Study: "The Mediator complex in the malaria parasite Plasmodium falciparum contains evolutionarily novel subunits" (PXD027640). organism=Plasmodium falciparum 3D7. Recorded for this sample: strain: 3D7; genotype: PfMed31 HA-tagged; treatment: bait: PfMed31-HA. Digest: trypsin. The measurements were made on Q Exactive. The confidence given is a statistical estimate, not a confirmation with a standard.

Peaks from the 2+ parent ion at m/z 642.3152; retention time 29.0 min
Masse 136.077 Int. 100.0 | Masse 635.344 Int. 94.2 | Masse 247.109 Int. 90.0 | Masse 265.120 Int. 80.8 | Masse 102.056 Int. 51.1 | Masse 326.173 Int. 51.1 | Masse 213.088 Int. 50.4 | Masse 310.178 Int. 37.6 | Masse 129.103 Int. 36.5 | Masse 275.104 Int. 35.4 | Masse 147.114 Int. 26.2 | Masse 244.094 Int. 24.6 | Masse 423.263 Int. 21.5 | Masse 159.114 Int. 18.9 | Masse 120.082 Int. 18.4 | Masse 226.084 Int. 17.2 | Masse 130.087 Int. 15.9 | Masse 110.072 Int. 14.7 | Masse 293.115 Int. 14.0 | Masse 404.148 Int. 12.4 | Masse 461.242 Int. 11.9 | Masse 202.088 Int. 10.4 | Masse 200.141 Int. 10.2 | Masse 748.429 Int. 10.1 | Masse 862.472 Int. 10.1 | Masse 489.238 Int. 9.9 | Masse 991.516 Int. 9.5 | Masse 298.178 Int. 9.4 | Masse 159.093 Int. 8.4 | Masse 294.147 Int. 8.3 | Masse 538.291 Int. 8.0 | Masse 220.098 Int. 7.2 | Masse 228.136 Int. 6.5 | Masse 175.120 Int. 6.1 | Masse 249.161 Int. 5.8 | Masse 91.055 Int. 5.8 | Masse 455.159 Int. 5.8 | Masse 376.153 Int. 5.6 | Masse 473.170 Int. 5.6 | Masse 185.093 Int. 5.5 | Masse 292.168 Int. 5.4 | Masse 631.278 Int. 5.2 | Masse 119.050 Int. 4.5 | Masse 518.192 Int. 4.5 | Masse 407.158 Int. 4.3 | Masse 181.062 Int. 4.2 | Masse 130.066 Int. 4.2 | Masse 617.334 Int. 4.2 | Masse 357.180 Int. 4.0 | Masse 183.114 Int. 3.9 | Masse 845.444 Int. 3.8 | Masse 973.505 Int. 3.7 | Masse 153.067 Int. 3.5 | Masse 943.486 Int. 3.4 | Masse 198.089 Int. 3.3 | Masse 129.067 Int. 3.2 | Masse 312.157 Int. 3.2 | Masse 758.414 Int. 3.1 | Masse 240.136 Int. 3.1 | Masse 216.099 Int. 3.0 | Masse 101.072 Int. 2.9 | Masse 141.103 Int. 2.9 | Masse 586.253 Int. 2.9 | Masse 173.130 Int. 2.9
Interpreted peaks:
| m/z | ion |
|---|---|
| 102.06 | a1 |
| 129.10 | y1-18 |
| 130.09 | y1-17 |
| 136.08 | Imm-Y |
| 147.11 | y1 |
| 185.09 | internal-PD-28 |
| 200.14 | internal-NI-28 |
| 213.09 | internal-PD |
| 216.10 | internal-EN-28 |
| 226.08 | internal-EN-18 |
| 228.14 | internal-NI |
| 244.09 | internal-EN |
| 265.12 | a2 |
| 275.10 | b2-18 |
| 292.17 | y2-18 |
| 293.12 | b2 |
| 310.18 | y2 |
| 326.17 | internal-IPD |
| 357.18 | internal-ENI |
| 404.15 | b3-18 |
| 407.16 | internal-YEN |
| 423.26 | y3 |
| 489.24 | internal-PDIY |
| 518.19 | b4-18 |
| 538.29 | y4 |
| 617.33 | y5-18 |
| 631.28 | b5-18 |
| 635.34 | y5 |
| 748.43 | y6 |
| 845.44 | y7-17 |
| 862.47 | y7 |
| 973.51 | y8-18 |
| 991.52 | y8 |
Proposed peptide: EYENIPDIYK 0.90
Calculated mass: 1282.6081 Da
Precursor mass error: +6.0 ppm
Intensity explained: 73%
Species: Plasmodium falciparum
Precursor neutral mass: 1282.616 Da
Order taken from the database: E1-Y2